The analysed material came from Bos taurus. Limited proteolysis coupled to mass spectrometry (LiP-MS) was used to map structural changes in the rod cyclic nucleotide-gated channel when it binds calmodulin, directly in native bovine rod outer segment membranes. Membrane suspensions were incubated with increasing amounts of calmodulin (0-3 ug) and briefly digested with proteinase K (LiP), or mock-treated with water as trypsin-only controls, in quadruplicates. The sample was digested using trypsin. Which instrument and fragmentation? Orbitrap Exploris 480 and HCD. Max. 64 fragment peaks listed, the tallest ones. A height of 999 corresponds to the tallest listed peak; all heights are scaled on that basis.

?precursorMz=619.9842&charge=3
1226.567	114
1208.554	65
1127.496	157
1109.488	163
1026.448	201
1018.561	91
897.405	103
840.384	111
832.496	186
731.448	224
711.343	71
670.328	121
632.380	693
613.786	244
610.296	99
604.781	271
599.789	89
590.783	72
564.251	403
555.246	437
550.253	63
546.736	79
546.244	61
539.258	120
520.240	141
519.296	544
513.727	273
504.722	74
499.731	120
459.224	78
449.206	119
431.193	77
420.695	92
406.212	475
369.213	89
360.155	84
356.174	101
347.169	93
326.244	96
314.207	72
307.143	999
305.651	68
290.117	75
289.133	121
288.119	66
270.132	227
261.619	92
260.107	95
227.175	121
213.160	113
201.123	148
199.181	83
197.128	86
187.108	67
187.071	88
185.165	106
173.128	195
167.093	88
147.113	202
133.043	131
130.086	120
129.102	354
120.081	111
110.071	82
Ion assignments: 147.113 y1 +K, 307.143 y2 +C(+57.02), 406.212 y3 +V, 519.296 y4 +L, 632.380 y5 +I, 731.448 y6 +V, 832.496 y7 +T, 1018.561 y9 +GE, 539.258 b4, 270.132 b4^2, 610.296 b5 +A, 305.651 b5^2, 711.343 b6 +T, 356.174 b6^2, 840.384 b7 +E, 420.695 b7^2, 897.405 b8 +G, 449.206 b8^2, 1026.448 b9 +E, 513.727 b9^2, 1127.496 b10 +T, 564.251 b10^2, 1226.567 b11 +V, 613.786 b11^2, 670.328 b12^2 +I, 129.102 y1-H2O, 130.086 y1-NH3, 289.133 y2-H2O, 290.117 y2-NH3, 261.619 b4-NH3^2, 347.169 b6-H2O^2, 504.722 b9-H2O^2, 1109.488 b10-H2O, 555.246 b10-H2O^2, 1208.554 b11-H2O, 604.781 b11-H2O^2, 173.128 int. TV-CO, 185.165 int. VI-CO, 187.071 int. EG, 199.181 int. IL-CO, 201.123 int. TV, 213.160 int. VI, 227.175 int. IL, 260.107 int. VC(+57.02), 288.119 int. TEG, 314.207 int. TVI, 326.244 int. VIL, 110.071 imm. H, 133.043 imm. C(cam)
Candidates:
1) KSEH(+57.02)ATEGETVILVC(+57.02)K, probability 40%
2) (+57.02)-KSEHATEGETVILVC(+57.02)K, probability 25%
3) none of these, probability 35%
Observed mass: 1856.931 Da